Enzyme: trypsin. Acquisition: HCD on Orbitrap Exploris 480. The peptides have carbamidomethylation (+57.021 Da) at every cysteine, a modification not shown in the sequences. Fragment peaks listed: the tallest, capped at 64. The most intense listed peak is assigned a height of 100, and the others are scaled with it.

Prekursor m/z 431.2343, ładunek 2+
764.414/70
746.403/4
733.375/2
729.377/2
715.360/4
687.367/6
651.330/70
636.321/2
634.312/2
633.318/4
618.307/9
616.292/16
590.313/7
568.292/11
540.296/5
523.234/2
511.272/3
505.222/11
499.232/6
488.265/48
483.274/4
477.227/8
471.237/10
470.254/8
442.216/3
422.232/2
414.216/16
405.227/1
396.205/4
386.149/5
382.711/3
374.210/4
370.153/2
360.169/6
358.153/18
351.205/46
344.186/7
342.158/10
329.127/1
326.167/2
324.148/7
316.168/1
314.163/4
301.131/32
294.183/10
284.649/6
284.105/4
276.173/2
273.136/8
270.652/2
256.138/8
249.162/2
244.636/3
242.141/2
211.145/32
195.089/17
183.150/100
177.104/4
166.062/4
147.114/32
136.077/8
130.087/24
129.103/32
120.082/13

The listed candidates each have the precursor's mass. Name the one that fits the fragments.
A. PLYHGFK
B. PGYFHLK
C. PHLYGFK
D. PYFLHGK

PLYHGFK (A). The b and y ions that match come to 16 for A, 4 for B, 10 for C and 4 for D.

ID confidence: 99%
Fragment assignments: 183.150 (a2) | 764.414 (y6) | 651.330 (y5) | 488.265 (y4) | 351.205 (y3) | 129.103 (y1-H2O) | 301.131 (internal YH) | 211.145 (b2) | 147.114 (y1) | 130.087 (y1-NH3) | 358.153 (internal YHG) | 195.089 (internal HG) | 414.216 (internal LYH) | 120.082 (imm(F)) | 568.292 (b5) | 505.222 (internal YHGF) | 342.158 (internal HGF) | 471.237 (y4-NH3) | 294.183 (y2) | 256.138 (b4++) | 273.136 (internal YH-CO) | 136.077 (imm(Y)) | 470.254 (y4-H2O) | 284.649 (b5++) | 687.367 (a6) | 540.296 (a5) | 715.360 (b6) | 374.210 (b3) | 483.274 (a4) | 382.711 (y6++) | 244.636 (y4++) | 511.272 (b4) | 276.173 (y2-H2O) | 422.232 (parent-H2O++) | 326.167 (y5++)